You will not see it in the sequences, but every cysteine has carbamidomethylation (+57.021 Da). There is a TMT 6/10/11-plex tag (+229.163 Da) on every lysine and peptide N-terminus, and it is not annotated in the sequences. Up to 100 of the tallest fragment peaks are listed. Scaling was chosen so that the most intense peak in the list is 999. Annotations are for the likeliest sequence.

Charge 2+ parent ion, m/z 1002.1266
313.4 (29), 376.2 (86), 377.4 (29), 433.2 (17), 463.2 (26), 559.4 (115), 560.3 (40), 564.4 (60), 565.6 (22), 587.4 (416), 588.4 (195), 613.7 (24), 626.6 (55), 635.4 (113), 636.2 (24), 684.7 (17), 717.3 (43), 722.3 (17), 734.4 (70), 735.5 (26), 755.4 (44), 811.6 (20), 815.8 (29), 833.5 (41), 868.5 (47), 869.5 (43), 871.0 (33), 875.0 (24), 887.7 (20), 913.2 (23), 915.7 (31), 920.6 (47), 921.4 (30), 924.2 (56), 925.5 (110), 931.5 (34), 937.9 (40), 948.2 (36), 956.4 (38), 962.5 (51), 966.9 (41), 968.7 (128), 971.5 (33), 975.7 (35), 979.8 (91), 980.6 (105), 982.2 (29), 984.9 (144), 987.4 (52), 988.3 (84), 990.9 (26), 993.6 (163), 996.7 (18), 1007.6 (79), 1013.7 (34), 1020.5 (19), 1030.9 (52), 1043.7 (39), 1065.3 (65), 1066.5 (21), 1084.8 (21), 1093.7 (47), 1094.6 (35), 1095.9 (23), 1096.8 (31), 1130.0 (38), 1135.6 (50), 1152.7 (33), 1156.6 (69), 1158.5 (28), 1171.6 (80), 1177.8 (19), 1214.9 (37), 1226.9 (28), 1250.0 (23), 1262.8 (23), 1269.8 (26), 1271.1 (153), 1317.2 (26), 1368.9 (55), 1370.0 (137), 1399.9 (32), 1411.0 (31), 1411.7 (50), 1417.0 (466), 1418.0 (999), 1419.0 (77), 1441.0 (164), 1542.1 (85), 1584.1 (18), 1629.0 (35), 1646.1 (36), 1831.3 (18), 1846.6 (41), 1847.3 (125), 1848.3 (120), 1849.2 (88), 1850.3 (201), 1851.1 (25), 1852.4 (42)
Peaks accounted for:
ion	m/z
y1 +K	376.2
y2 +S	463.2
y3 +T	564.4
y4 +A	635.4
y5 +V	734.4
y6 +V	833.5
y7 +S	920.6
y8 +S	1007.6
y9 +Q	1135.6
y12 +PAL	1417.0
b1 +K	587.4
b3 +PA	755.4
b4 +L	868.5
b5 +Q	996.7
b8 +SSV	1269.8
b9 +V	1368.9
b7-H2O	1152.7
a1	559.4
a5	968.7
y1 isotope	377.4
y3 isotope	565.6
b1 isotope	588.4
y4 isotope	636.2
y5 isotope	735.5
Putative peptide: KPALQSSVVATSK
Confidence: 99%
Modifications: only the fixed ones
Calculated monoisotopic mass: 2002.2395 Da
Error: -0.4 ppm
Share of listed intensity explained: 31%
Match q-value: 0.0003
From protein: Pinin (PNN, Q9H307)
Precursor neutral mass: 2002.239 Da
Order taken from the database: P2-A3

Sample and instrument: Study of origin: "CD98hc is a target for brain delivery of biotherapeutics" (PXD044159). Sample from Homo sapiens. The enzyme used for digestion was trypsin. For these measurements the instrument was Orbitrap Fusion and fragmentation was done by CID. The fragment scans are low resolution (about ±0.5 m/z).